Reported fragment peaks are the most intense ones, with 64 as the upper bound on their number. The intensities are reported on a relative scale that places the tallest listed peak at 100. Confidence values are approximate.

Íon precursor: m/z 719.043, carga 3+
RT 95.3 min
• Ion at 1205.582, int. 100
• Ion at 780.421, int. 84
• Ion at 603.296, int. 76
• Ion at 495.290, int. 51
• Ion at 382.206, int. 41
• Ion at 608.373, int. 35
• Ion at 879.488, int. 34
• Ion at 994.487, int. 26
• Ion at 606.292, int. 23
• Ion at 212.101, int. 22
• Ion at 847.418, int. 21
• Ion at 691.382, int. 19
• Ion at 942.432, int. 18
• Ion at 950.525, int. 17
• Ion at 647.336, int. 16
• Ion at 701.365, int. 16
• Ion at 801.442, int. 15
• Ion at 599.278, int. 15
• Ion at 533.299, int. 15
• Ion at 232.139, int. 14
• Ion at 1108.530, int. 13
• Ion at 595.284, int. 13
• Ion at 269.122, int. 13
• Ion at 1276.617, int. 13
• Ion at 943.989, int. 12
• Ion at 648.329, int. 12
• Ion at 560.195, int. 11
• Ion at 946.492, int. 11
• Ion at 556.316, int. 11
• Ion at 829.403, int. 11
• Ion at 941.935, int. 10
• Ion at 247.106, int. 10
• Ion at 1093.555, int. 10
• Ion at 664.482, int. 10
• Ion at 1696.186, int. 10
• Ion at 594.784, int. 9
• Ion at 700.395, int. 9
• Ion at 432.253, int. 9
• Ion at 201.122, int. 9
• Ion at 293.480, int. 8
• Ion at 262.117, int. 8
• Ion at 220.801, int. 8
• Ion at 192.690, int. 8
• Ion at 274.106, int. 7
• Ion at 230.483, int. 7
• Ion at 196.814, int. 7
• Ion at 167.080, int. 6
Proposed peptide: [Carbamidomethyl]-PGGLLLGDVAPNFEANTTVGR (prob. 75%); alternatively none of these (prob. 25%)
Fragment annotation: int. TV (201.122), b2+ (212.101), y2+ (232.139), int. NF (262.117), b3+ (269.122), b4+ (382.206), y4+ (432.253), b5+ (495.290), y5+ (533.299), y11-NH3++ (594.784), y11-NH3++ 13C (595.284), y11++ (603.296), b6+ (608.373), y6+ (647.336), b8+ (780.421), y8-H2O+ (829.403), y8+ (847.418), b9+ (879.488), y18++ (943.989), b10+ (950.525), y9+ (994.487), y10+ (1108.530), y11+ (1205.582), y12+ (1276.617)

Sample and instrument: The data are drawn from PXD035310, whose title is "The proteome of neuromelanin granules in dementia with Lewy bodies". organism=Homo sapiens. Peptides were produced with trypsin as the protease. Acquisition details: instrument Orbitrap Fusion Lumos, fragmentation HCD.